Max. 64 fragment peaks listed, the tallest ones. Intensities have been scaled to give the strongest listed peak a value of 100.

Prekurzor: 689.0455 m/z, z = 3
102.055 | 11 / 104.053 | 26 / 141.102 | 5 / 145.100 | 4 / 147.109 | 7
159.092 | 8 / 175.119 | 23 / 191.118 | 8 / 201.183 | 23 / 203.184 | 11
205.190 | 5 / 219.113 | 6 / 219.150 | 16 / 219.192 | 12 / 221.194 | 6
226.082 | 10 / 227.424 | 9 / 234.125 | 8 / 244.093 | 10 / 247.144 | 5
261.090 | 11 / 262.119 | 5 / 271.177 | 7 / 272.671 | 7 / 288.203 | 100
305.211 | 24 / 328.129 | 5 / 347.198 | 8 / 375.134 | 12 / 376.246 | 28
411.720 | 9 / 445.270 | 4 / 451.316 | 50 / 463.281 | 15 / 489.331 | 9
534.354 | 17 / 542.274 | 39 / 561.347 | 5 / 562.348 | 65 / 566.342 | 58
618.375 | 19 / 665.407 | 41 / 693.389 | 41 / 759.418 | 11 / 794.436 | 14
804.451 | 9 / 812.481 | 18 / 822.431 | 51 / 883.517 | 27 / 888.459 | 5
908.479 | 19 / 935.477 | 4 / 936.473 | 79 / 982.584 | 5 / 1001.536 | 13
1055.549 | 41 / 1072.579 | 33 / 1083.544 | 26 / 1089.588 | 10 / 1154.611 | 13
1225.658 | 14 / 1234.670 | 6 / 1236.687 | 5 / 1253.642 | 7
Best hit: unassigned
Measured neutral mass: 2064.115 Da

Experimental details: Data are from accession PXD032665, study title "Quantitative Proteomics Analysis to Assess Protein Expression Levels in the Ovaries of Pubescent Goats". The sample was prepared from Capra hircus. Conditions of this sample: strain: Anhui white goat; material: ovary; itraq mix: prepubertal and pubertal ovaries. The proteins had been digested by trypsin. Instrument for these spectra: Q Exactive HF.